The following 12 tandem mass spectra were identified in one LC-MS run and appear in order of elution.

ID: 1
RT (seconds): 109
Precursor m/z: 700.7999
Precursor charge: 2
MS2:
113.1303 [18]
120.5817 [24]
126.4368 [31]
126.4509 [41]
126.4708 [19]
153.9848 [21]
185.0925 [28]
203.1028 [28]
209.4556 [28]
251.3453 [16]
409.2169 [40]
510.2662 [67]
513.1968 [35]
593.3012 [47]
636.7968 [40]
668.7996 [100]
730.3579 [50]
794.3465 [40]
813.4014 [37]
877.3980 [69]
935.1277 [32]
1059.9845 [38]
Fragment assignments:
ion	m/z
y_3 +YAR	409.2169
y_4 +T	510.2662
y_6 +HM(+15.99)	794.3465
b_2 +TT	203.1028
y_5-CH4SO	593.3012
y_6-CH4SO	730.3579
y_7-CH4SO	877.3980
b_2-H2O	185.0925
parent-CH4SO++	668.7996
Peptide: TTEQM(+15.99)HM(+15.99)TYAR (90%)
Chemical formula: C56H89N17O21S2
Calculated mass: 1399.5860 Da

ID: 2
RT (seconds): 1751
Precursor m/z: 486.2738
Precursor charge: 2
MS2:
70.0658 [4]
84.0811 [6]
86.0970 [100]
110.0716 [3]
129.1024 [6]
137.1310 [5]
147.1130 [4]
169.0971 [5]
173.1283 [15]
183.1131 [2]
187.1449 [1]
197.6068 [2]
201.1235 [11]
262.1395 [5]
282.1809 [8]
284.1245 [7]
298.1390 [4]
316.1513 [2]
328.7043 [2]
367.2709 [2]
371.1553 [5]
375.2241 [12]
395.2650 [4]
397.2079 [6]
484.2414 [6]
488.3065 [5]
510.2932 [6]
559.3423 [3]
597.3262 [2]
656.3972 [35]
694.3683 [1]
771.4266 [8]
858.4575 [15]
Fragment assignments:
ion	m/z
y_1 +K	147.1130
y_2 +D	262.1395
y_3 +I	375.2241
y_4 +I	488.3065
y_5 +A	559.3423
y_6 +P	656.3972
y_6++	328.7043
y_7 +D	771.4266
y_8 +S	858.4575
b_2 +IS	201.1235
b_3 +D	316.1513
b_5 +PA	484.2414
b_6 +I	597.3262
y_1-H2O	129.1024
b_2-H2O	183.1131
b_3-H2O	298.1390
a_2	173.1283
int PA	169.0971
int PAI	282.1809
int DPA	284.1245
int SDPA	371.1553
int PAII	395.2650
int DPAI	397.2079
int PAIID	510.2932
imm. P	70.0658
imm. K-NH3	84.0811
imm. L/I	86.0970
Peptide: ISDPAIIDK (99%)
Chemical formula: C43H74N10O15
Calculated mass: 970.5335 Da

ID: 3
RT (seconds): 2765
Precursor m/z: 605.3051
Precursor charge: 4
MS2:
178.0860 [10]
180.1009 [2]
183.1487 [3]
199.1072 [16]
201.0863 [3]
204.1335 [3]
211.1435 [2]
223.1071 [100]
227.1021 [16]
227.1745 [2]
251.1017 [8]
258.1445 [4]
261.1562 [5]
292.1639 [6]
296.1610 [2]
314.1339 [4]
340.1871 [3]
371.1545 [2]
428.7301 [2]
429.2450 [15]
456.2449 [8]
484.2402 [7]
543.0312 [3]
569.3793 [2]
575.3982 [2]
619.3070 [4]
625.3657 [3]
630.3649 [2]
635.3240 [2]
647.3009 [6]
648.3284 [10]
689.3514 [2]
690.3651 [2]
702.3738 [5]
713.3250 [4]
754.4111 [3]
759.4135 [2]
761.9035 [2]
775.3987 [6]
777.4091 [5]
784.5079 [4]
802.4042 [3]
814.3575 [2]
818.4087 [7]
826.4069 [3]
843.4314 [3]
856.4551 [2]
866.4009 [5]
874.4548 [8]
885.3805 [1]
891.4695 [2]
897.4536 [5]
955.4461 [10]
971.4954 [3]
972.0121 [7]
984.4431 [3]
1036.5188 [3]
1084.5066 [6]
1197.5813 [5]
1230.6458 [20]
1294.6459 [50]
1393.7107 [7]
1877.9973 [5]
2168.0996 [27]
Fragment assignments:
ion	m/z
y_2 +GK	204.1335
y_3 +G	261.1562
y_5 +PA	429.2450
y_8 +EM(+15.99)L	818.4087
y_10 +EH	1084.5066
y_11 +L	1197.5813
y_12 +P	1294.6459
y_13 +V	1393.7107
y_18++	971.4954
y_20 +PE	2168.0996
b_2 +SY	251.1017
y_7-CH4SO	625.3657
y_8-CH4SO	754.4111
y_9-CH4SO	891.4695
y_12-CH4SO	1230.6458
y_18-CH4SO	1877.9973
a_2	223.1071
int PL-CO	183.1487
int PE-CO	199.1072
int PL	211.1435
int PE	227.1021
int SGL	258.1445
int YK	292.1639
int PES	314.1339
int PLE	340.1871
int PESG	371.1545
int PESGL	484.2402
int PESGLY	647.3009
Peptide: SYPESGLYKVPLEHEM(+15.99)LPAGGK (99%)
Chemical formula: C109H168N26O34S
Calculated mass: 2417.1937 Da

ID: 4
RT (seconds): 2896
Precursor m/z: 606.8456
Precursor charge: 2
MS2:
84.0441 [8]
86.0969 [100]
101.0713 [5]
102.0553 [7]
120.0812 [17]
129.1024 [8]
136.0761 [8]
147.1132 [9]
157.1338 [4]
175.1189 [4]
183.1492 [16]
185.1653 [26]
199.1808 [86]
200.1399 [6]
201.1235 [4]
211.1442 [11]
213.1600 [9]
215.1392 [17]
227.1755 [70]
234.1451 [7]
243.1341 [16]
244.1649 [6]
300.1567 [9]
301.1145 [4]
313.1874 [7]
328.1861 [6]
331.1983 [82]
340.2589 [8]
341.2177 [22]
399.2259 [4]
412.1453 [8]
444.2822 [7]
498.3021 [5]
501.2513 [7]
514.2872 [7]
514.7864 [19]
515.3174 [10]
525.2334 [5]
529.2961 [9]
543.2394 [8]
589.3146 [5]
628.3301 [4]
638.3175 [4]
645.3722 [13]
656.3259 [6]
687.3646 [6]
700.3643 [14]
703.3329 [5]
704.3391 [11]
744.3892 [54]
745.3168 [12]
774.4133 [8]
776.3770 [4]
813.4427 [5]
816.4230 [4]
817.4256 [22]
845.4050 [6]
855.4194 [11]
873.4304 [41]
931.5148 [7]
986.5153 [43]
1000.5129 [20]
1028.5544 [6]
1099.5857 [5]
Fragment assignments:
ion	m/z
y_1 +K	147.1132
y_2 +S	234.1451
y_3 +P	331.1983
y_4 +L	444.2822
y_5 +A	515.3174
y_7 +GD	687.3646
y_8 +G	744.3892
y_9 +E	873.4304
y_10 +L	986.5153
b_2 +LL	227.1755
b_3 +L	340.2589
y_1-H2O	129.1024
y_3-H2O	313.1874
y_9-H2O	855.4194
a_2	199.1808
int LP-CO	183.1492
int LP	211.1442
int LE-CO	215.1392
int LE	243.1341
int LEG	300.1567
int GGDA	301.1145
imm. E-H2O	84.0441
imm. L/I	86.0969
imm. E	102.0553
Peptide: LLLEGGDALPSK (99%)
Chemical formula: C54H93N13O18
Calculated mass: 1211.6762 Da
Looks chimeric with: VIDALGNPIDGK [z=2] - b_2 213.1600, b_3 328.1861, b_4 399.2259, y_5 529.2961, y_7 700.3643, y_8 813.4427

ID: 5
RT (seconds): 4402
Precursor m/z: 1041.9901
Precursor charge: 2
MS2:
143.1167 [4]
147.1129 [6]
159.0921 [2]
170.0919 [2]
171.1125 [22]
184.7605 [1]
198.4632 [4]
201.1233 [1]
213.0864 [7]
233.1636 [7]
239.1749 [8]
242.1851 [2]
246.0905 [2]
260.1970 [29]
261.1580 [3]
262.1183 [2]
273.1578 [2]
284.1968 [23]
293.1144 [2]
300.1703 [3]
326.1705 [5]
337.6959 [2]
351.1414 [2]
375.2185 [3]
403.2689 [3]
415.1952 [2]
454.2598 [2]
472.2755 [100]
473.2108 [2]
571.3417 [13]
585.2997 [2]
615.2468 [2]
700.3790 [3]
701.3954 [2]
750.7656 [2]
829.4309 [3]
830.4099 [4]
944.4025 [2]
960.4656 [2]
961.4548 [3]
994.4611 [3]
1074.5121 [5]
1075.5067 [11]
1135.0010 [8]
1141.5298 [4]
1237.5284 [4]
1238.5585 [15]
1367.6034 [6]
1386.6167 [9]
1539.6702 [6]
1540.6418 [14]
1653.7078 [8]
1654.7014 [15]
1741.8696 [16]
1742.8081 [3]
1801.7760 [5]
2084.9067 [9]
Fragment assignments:
ion	m/z
y_1 +K	147.1129
y_2 +L	260.1970
y_3 +D	375.2185
y_4 +P	472.2755
y_5 +V	571.3417
y_6 +E	700.3790
y_7 +E	829.4309
y_8 +M	960.4656
y_9 +N	1074.5121
b_2 +VA	171.1125
b_3 +L	284.1968
y_2-H2O	242.1851
y_4-H2O	454.2598
b_6-NH3	585.2997
b_11-NH3	1237.5284
a_2	143.1167
int PD	213.0864
int LF-CO	233.1636
int NM	246.0905
int LF	261.1580
int FN	262.1183
int EY	293.1144
int EVP	326.1705
Peptide: VALFNGDEYNMEEVPDLK (99%)
Chemical formula: C92H139N21O32S
Calculated mass: 2081.9616 Da

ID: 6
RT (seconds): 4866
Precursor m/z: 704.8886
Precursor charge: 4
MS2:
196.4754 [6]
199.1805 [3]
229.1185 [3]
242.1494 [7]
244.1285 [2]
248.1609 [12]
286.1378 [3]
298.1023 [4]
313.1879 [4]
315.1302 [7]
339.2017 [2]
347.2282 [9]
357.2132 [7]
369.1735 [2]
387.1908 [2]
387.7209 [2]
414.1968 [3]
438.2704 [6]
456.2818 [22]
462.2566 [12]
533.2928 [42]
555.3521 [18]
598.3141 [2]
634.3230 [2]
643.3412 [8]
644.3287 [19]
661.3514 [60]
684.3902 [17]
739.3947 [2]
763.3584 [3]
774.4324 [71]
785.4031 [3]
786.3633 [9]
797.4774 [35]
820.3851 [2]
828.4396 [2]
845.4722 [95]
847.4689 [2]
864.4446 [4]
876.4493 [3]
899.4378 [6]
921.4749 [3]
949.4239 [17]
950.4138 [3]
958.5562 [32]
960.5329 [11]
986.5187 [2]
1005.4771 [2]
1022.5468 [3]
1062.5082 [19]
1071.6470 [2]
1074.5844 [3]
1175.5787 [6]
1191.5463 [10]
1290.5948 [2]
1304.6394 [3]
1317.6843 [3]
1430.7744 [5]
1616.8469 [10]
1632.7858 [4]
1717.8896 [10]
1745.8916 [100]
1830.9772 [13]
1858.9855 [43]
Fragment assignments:
ion	m/z
y_2 +TK	248.1609
y_3 +V	347.2282
y_4 +D	462.2566
y_5 +A	533.2928
y_6 +Q	661.3514
y_7 +L	774.4324
y_7++	387.7209
y_8 +A	845.4722
y_9 +I	958.5562
y_10 +I	1071.6470
b_2 +LD	229.1185
b_3 +K	357.2132
b_4 +V	456.2818
b_5 +V	555.3521
b_6 +E	684.3902
b_7 +I	797.4774
b_8 +Y	960.5329
b_9 +N	1074.5844
b_12 +KDI	1430.7744
b_14 +EG	1616.8469
b_15 +E	1745.8916
b_16 +I	1858.9855
y_6-H2O	643.3412
y_6-NH3	644.3287
y_8-NH3	828.4396
b_3-H2O	339.2017
b_4-H2O	438.2704
b_15-H2O++	864.4446
b_16-NH3++	921.4749
a_15	1717.8896
a_16	1830.9772
int LQ	242.1494
int DK	244.1285
int ADV	286.1378
int ALQ	313.1879
int QAD	315.1302
int QADV	414.1968
Peptide: LDKVVEIYNKDIEGEIIALQADVTK (99%)
Chemical formula: C126H210N30O42
Calculated mass: 2815.5219 Da

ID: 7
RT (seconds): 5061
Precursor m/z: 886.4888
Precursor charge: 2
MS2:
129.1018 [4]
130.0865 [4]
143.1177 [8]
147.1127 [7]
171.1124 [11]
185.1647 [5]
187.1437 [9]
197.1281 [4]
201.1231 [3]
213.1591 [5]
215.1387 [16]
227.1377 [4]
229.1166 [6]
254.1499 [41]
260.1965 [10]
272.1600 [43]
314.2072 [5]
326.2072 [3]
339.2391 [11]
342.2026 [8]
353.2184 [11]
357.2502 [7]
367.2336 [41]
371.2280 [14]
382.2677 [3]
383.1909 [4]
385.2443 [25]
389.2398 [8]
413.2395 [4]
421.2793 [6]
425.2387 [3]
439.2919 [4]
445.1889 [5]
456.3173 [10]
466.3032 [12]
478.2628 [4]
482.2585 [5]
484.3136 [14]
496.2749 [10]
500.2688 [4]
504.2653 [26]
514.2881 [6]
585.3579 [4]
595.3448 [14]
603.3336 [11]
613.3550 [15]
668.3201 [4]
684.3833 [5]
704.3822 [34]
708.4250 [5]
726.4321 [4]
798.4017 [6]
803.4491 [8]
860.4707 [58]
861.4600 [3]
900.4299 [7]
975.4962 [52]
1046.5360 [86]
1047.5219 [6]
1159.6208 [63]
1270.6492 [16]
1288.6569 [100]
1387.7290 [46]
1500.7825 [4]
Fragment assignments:
ion	m/z
y_1 +K	147.1127
y_2 +I	260.1965
y_3 +E	389.2398
y_4 +D	504.2653
y_5 +V	603.3336
y_6 +T	704.3822
y_7 +V	803.4491
y_8 +G	860.4707
y_9 +D	975.4962
y_10 +A	1046.5360
y_11 +I	1159.6208
y_12 +E	1288.6569
y_13 +V	1387.7290
b_2 +GL	171.1124
b_3 +T	272.1600
b_4 +L	385.2443
b_5 +V	484.3136
b_6 +E	613.3550
b_7 +I	726.4321
y_1-H2O	129.1018
y_1-NH3	130.0865
y_3-H2O	371.2280
y_12-H2O	1270.6492
b_3-H2O	254.1499
b_4-H2O	367.2336
b_5-H2O	466.3032
b_6-H2O	595.3448
b_7-H2O	708.4250
a_2	143.1177
a_4	357.2502
a_5	456.3173
a_6	585.3579
int LV-CO	185.1647
int LT-CO	187.1437
int LT-H2O	197.1281
int VT	201.1231
int LV	213.1591
int LT	215.1387
int VE	229.1166
int TLV	314.2072
int LVE	342.2026
int VEIA	413.2395
int TVDE	445.1889
Peptide: GLTLVEIADGVTVDEIK (99%)
Chemical formula: C78H134N18O28
Calculated mass: 1770.9615 Da

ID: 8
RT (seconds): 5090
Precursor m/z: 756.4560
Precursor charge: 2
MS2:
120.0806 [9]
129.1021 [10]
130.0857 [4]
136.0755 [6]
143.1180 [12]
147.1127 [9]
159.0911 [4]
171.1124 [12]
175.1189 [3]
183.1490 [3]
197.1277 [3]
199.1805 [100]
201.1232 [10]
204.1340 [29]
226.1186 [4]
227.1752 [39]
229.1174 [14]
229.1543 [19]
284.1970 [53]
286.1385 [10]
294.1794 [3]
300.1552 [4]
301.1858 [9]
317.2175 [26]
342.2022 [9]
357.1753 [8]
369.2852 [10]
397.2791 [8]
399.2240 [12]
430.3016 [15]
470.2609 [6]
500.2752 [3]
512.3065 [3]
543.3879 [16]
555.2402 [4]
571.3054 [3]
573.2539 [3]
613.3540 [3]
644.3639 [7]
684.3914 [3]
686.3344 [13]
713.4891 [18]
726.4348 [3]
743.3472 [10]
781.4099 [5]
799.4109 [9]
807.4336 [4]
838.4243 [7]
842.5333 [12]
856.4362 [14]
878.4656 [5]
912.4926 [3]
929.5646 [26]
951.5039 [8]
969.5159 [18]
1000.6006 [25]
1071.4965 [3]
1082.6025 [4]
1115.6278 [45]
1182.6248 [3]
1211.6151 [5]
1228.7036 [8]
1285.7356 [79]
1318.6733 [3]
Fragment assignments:
ion	m/z
y_1 +K	147.1127
y_2 +G	204.1340
y_3 +I	317.2175
y_4 +I	430.3016
y_5 +L	543.3879
y_7 +GI	713.4891
y_8 +E	842.5333
y_9 +S	929.5646
y_10 +A	1000.6006
y_11 +D	1115.6278
y_12 +L	1228.7036
y_13 +G	1285.7356
b_2 +II	227.1752
b_3 +G	284.1970
b_4 +L	397.2791
b_5 +D	512.3065
b_8 +ASE	799.4109
b_9 +G	856.4362
b_10 +I	969.5159
b_11 +L	1082.6025
y_1-H2O	129.1021
y_1-NH3	130.0857
b_8-H2O	781.4099
b_9-H2O	838.4243
b_10-H2O	951.5039
a_2	199.1805
a_4	369.2852
int IG-CO	143.1180
int IG	171.1124
int LD-CO	201.1232
int LD	229.1174
int GLD	286.1385
int LDA	300.1552
int GLDA	357.1753
int IGLD	399.2240
Peptide: IIGLDASEGILIIGK (99%)
Chemical formula: C69H122N16O21
Calculated mass: 1510.8970 Da

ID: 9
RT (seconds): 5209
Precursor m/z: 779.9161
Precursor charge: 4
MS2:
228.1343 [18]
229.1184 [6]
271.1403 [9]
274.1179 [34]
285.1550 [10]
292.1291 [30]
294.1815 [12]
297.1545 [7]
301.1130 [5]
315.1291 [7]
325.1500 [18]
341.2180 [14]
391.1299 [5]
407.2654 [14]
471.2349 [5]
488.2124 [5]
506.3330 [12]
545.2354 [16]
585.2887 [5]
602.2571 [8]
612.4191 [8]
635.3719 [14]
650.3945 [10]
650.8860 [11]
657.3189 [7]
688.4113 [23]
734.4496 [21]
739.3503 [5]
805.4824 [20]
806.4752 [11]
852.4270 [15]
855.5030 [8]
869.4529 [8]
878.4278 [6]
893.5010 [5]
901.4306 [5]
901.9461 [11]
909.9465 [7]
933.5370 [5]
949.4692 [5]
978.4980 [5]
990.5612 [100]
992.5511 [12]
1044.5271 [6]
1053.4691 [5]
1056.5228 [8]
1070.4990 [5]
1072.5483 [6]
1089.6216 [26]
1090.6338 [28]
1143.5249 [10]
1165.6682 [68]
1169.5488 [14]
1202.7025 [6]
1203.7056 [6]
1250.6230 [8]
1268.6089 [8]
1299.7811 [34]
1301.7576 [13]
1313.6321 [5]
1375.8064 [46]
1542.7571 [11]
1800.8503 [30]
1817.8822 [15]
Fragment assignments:
ion	m/z
y_2 +FK	294.1815
y_3 +L	407.2654
y_4 +V	506.3330
y_5 +E	635.3719
y_6 +V	734.4496
y_7 +A	805.4824
y_8 +Q	933.5370
y_9 +G	990.5612
y_10 +V	1089.6216
y_11 +L	1202.7025
y_12 +P	1299.7811
y_12++	650.3945
b_3 +QAA	271.1403
b_19	1817.8822
b_4-NH3	325.1500
b_5-NH3	488.2124
b_6-NH3	545.2354
b_17-H2O	1542.7571
b_19-NH3	1800.8503
b_20-NH3++	949.4692
int GIG	228.1343
int VE	229.1184
int VGQ	285.1550
int AYG	292.1291
int IGVA	341.2180
y_10 isotope	1090.6338
y_11 isotope	1203.7056
Peptide: QAAAYGIGVAAHHGGQAWAPLVGQAVEVLFK (90%)
Chemical formula: C144H218N40O38
Calculated mass: 3115.6356 Da

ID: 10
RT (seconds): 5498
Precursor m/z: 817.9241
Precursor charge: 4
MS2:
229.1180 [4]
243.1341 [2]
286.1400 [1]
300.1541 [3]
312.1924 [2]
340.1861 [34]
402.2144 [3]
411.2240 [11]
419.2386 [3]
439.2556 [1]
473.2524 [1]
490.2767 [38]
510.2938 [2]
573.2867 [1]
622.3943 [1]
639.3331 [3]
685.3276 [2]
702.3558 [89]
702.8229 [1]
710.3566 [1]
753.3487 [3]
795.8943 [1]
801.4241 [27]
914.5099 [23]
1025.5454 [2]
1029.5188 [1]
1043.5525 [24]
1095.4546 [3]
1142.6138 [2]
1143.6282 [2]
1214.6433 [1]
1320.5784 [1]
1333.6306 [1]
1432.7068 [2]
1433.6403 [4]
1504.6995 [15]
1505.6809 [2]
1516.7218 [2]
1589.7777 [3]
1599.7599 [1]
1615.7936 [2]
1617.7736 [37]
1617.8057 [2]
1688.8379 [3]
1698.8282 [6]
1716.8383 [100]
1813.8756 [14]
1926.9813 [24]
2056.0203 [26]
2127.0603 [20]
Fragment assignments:
ion	m/z
y_3 +PFR	419.2386
y_4 +A	490.2767
y_6 +PD	702.3558
y_7 +V	801.4241
y_8 +I	914.5099
y_9 +E	1043.5525
y_10 +V	1142.6138
b_3 +TPS	286.1400
b_10	1095.4546
b_12 +PQ	1320.5784
b_13 +I	1433.6403
b_14 +A	1504.6995
b_15 +I	1617.7736
b_16 +V	1716.8383
b_17 +P	1813.8756
b_18 +I	1926.9813
b_19 +E	2056.0203
b_20 +A	2127.0603
y_3-NH3	402.2144
y_4-NH3	473.2524
y_6-NH3	685.3276
y_9-H2O	1025.5454
b_15-H2O	1599.7599
b_16-H2O	1698.8282
a_15	1589.7777
a_16	1688.8379
int VE	229.1180
int IE	243.1341
int EAV	300.1541
int PIE	340.1861
int PIEA	411.2240
int VPIE	439.2556
int PIEAV	510.2938
int PQIAIV	622.3943
int PIEAVE	639.3331
Peptide: TPSPTEESEHPQIAIVPIEAVEIVPDAPFR (99%)
Chemical formula: C147H230N36O48
Calculated mass: 3267.6663 Da

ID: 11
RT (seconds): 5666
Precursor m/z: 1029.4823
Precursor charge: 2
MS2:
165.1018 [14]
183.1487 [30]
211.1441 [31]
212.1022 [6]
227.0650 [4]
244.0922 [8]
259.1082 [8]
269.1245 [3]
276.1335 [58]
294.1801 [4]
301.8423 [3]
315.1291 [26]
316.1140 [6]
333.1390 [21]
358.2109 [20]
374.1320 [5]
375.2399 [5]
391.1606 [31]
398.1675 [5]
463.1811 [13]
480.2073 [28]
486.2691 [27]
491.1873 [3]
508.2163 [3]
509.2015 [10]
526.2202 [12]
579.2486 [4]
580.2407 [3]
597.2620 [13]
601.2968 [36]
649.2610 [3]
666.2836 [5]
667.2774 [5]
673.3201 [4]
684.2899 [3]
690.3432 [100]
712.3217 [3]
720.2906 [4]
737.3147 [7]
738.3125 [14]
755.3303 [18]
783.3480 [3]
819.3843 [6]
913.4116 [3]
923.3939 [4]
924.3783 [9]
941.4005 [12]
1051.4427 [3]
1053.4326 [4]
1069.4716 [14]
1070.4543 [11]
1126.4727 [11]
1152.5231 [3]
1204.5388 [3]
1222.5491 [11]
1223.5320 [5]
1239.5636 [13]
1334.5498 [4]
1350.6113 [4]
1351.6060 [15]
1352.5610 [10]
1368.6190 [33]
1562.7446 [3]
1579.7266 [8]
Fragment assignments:
ion	m/z
y_3 +QDA	333.1390
y_4 +F	480.2073
y_6 +PI	690.3432
y_7 +E	819.3843
b_6	526.2202
b_7 +A	597.2620
b_8 +S	684.2899
b_9 +A	755.3303
b_10 +W	941.4005
b_11 +Q	1069.4716
b_12 +G	1126.4727
b_13 +L	1239.5636
b_14 +E	1368.6190
y_3-H2O	315.1291
y_3-NH3	316.1140
y_4-NH3	463.1811
y_6-NH3	673.3201
b_6-H2O	508.2163
b_6-NH3	509.2015
b_7-H2O	579.2486
b_7-NH3	580.2407
b_8-H2O	666.2836
b_8-NH3	667.2774
b_9-H2O	737.3147
b_9-NH3	738.3125
b_10-H2O	923.3939
b_10-NH3	924.3783
b_11-H2O	1051.4427
b_13-NH3	1222.5491
b_14-H2O	1350.6113
b_14-NH3	1351.6060
a_10	913.4116
int PI-CO	183.1487
int PI	211.1441
int PN	212.1022
int QD	244.0922
int GPN	269.1245
int FQ	276.1335
int PIF	358.2109
int FQD	391.1606
int PNGE	398.1675
int PIFQ	486.2691
int PIFQD	601.2968
Peptide: AGPNGEASAWQGLEPIFQDA (99%)
Chemical formula: C91H132N24O31
Calculated mass: 2056.9490 Da

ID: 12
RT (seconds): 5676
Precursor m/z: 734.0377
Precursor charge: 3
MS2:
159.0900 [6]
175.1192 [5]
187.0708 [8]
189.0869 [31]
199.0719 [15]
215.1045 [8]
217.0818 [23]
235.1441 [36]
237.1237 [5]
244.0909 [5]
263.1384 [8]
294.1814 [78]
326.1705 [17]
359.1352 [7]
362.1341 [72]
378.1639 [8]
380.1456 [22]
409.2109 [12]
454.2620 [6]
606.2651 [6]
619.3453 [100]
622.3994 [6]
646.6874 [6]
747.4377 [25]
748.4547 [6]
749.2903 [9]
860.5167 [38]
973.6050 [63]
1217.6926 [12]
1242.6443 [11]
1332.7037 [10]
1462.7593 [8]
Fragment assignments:
ion	m/z
y_2 +FK	294.1814
y_3 +D	409.2109
y_5 +PI	619.3453
y_6 +K	747.4377
y_7 +L	860.5167
y_8 +I	973.6050
b_2 +DT	217.0818
b_3 +Y	380.1456
b_2-H2O	199.0719
b_3-H2O	362.1341
a_2	189.0869
int DA	187.0708
int VD	215.1045
int YV-CO	235.1441
int DAG	244.0909
int YV	263.1384
int PID	326.1705
int DGW	359.1352
int YVD	378.1639
imm. W	159.0900
Peptide: DTYVDAGFDGWILKPIDFK (90%)
Chemical formula: C105H150N22O30
Calculated mass: 2199.0888 Da

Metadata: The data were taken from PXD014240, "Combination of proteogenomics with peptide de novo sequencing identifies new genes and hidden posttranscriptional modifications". Taxon: Sordaria macrospora. Sample conditions: strain: R19027 (wild type); genotype: wild type; genome: PRJNA391581; material: mycelium; time: 7 days; medium: BMM liquid medium; method: trypsin digestion, pH 8. The peptides come from proteins digested with trypsin.